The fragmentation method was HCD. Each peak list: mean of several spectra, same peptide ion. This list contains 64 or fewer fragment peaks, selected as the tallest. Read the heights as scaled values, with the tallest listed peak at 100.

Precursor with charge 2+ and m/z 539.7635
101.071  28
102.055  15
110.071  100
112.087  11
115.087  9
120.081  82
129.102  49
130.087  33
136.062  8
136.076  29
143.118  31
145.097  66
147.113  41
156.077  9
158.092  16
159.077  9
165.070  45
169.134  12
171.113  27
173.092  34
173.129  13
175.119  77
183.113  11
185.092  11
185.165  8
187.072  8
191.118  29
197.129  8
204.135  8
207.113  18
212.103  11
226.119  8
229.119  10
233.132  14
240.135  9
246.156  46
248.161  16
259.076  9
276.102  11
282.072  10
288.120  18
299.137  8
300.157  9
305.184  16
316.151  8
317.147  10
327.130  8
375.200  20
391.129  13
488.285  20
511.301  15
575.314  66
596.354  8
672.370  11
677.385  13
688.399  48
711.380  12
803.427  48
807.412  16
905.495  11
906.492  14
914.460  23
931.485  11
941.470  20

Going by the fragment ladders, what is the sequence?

The 2+ precursor at m/z 539.7635 corresponds to a neutral mass of 1077.512 Da.

The y series goes from the C-terminus, and its starting value is water plus a proton (19.018):
y1 175.119: +156.101 = R
y2 246.156: +71.037 = A
y3 375.200: +129.044 = E
y4 488.285: +113.085 = L/I
y5 575.314: +87.029 = S
y6 688.399: +113.085 = L/I
y7 803.427: +115.028 = D
y8 931.485: +128.058 = Q
Mass difference, last y ion to MH+: 147.03 = M(+15.99)

Starting from a proton (1.007), the b series reads from the N-terminus:
b2 276.102: +275.095 = tentatively M(+15.99) + Q, order unknown
b3 391.129: +115.027 = D

The spectrum is assigned to M[Oxidation]QDLSLEAR, calculated mass 1077.512 Da. These steps cannot tell L from I.

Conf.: confident
Marked peaks:
101.071  Q immonium
102.055  E immonium
112.087  R-NH3 immonium
158.092  y1-NH3
175.119  y1
212.103  b2-CH4SO
246.156  y2
259.076  b2-NH3
276.102  b2
316.151  int DLS
327.130  b3-CH4SO
375.200  y3
391.129  b3
488.285  y4
575.314  y5
688.399  y6
803.427  y7
914.460  y8-NH3
931.485  y8